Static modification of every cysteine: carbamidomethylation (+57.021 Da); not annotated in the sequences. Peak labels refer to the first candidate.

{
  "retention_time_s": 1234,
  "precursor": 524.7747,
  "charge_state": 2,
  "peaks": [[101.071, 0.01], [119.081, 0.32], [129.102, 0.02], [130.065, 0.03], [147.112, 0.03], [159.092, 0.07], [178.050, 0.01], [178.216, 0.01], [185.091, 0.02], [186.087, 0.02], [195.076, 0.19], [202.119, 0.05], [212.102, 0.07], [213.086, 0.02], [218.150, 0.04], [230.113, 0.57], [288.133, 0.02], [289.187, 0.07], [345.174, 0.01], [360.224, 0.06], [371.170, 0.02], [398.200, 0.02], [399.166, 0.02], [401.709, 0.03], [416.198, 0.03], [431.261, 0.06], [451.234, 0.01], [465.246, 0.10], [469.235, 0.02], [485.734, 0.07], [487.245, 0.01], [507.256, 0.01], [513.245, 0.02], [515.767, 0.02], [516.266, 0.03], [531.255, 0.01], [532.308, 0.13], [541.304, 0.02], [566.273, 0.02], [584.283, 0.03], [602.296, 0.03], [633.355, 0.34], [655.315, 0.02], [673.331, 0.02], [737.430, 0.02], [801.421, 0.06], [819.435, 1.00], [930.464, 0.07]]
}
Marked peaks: y8 819.44, b2 230.11, y7 633.36, y6 532.31, y9-H2O(2+) 465.25, y3 289.19, b2-H2O 212.10, y9-NH3 930.46, imm W 159.09, y5 431.26, y8-H2O 801.42, y4 360.22, a2 202.12, y2 218.15, int QWT 416.20, precursor-NH3(2+) 516.27, y1 147.11, y8-NH3(2+) 401.71, precursor-H2O(2+) 515.77, b2-NH3 213.09, int WT 288.13, y1-H2O 129.10, b3-NH3 399.17, imm Q 101.07, int TTAA 345.17
Peptide call: TQWTTAAAAK 99%
Molecular formula: C46H73N13O15
Theoretical neutral mass: 1047.5349 Da
Error: -0.1 ppm
Stretches of unproven order: T1-Q2

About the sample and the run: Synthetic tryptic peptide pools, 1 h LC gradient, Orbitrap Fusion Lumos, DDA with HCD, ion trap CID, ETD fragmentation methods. Sample conditions: run type: standard; material: synthetic tryptic peptide pool. Peptides were fragmented with HCD. Source: synthetic peptides.